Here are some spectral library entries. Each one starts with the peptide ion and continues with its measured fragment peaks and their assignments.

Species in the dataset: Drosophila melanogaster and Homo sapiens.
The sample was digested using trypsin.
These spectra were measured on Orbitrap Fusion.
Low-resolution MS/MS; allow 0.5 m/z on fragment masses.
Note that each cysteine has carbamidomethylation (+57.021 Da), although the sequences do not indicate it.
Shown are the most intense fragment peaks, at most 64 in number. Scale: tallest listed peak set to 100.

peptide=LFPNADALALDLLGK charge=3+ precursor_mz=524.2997
120.08 55 F immonium
129.06 26 y1-H2O
130.05 8
147.06 15 y1
157.02 15
159.04 8 y3++
169.03 12
185.17 25
199.18 12
201.08 11
204.06 36 y2
212.09 26
227.13 9
229.13 55
230.03 11
233.09 60 a2
234.16 10
261.03 14 b2
265.06 9
282.19 13
283.06 25
300.05 11
317.15 21 y3
342.10 15
381.15 11
398.14 34
413.08 17
430.18 21 y4
437.12 9
442.25 8
452.23 12
453.21 13
469.07 22
470.09 9
474.20 13
485.43 9
506.12 9
512.70 9
518.33 8 parent-H2O+++
536.17 9
537.23 9
545.24 46 y5
546.04 11 y5 isotope
554.23 10
582.24 17
583.18 8
594.99 9
612.26 8
621.58 8
653.24 11
655.87 9 y13++
658.26 55 b6 or y6
659.24 17
678.87 12
694.20 9
701.27 9
711.29 11
712.31 14
729.30 100
730.31 33
735.36 13
736.40 8
842.49 16 y8
1099.50 9 y11
Match probability: 99%

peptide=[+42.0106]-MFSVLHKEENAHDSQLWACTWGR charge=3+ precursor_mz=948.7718
120.08 100 F immonium
129.19 21
159.12 19 W immonium
321.08 29 b2
390.06 78 b3-H2O
408.15 38 b3
467.32 20
487.19 98
488.30 50
489.12 77 b4-H2O or b12+++
490.10 22
507.18 42 b4
508.19 19 b4 isotope
519.23 18 y4
566.23 20
636.13 26
679.14 31 y5
713.21 17
719.45 25
733.40 22 b12++
734.40 20
742.31 34 y18+++
750.27 71 y6
751.16 26 y6 isotope
752.35 20
757.20 21 b6
758.92 51 y12++
769.87 20
774.20 23
780.27 19 y19+++
791.01 66 b13++
834.33 20 b14++
841.92 25
843.08 25
851.57 20 y14++
885.34 57 b7
886.24 27 b7 isotope
889.34 17 b15-H2O++
890.50 21
891.48 28
898.50 83 b15++
899.36 19
915.87 21 y15++
936.29 93 y7
937.31 63 y7 isotope
938.39 17
941.38 18
943.02 45 parent-H2O+++
943.73 36
945.42 18
955.07 70 b16++
980.47 36 y16++
1000.33 17
1035.50 23 y17-H2O++
1044.49 44 y17++
1049.21 54 y8
1050.27 19 y8 isotope
1103.96 18 y18-H2O++
1113.05 49 y18++
1113.99 50
1160.56 20 y19-H2O++ or y9-NH3
1169.53 33 y19++
1170.64 19
1177.44 19 y9
Match probability: 99%